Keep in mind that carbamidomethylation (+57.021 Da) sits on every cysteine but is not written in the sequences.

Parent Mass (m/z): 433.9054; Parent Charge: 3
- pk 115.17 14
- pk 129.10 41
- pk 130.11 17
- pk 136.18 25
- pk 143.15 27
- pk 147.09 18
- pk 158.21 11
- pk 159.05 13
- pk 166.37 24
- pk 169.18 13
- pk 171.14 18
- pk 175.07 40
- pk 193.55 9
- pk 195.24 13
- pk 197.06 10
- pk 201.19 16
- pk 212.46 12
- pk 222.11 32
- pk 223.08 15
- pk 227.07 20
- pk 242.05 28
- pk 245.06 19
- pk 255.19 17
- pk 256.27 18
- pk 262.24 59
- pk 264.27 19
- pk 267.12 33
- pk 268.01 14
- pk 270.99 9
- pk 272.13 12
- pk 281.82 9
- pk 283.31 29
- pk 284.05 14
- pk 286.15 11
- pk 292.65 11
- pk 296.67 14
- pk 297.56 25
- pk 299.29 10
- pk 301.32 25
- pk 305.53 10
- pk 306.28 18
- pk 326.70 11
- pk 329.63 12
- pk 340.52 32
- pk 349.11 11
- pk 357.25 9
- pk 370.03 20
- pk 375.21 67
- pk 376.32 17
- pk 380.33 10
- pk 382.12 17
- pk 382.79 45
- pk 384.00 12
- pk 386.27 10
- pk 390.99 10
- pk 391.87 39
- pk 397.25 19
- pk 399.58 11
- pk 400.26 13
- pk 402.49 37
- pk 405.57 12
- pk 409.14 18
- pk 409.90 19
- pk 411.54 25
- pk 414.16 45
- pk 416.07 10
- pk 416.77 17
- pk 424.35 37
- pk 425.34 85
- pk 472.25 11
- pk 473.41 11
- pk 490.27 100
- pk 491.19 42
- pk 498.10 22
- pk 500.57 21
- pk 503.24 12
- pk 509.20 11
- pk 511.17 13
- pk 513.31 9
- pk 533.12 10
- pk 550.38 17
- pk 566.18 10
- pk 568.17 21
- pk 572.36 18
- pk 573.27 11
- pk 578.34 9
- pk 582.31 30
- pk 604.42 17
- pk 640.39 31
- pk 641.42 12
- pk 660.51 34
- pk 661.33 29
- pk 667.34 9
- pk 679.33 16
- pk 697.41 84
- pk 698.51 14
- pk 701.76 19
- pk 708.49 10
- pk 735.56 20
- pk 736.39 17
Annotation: y1+ +R 175.07, y2+ +S 262.24, y3+ +L 375.21, y4+ +D 490.27, y6+ +GL 660.51, y9++ +LPE 500.57, y10++ +R 578.34, b3+ +SGR 301.32, b4+ +L 414.16, b6+ +PE 640.39, b7+ +G 697.41, y3+ iso1 376.32, y4+ iso1 491.19, b6+ iso1 641.42, b7+ iso1 698.51
ID: SGRLPEGLDLSR
Certainty: 99%
Lower-ranked matches: nothing close
PTMs: none
Theoretical neutral mass: 1298.6943 Da
Intensity explained: 28%
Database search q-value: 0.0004
Measured neutral mass: 1298.694 Da
Order taken from the database: S1-G2, P5-E6

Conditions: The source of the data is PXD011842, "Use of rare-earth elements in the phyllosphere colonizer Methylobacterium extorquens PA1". Sample from Methylorubrum extorquens PA1. Conditions of this sample: strain: PA1; material: bacterial cells; setting: in planta (Arabidopsis thaliana phyllosphere). Cleavage enzyme: trypsin. How were the spectra acquired? On Orbitrap Fusion, using HCD. Expect fragment mass errors of up to 0.5 m/z.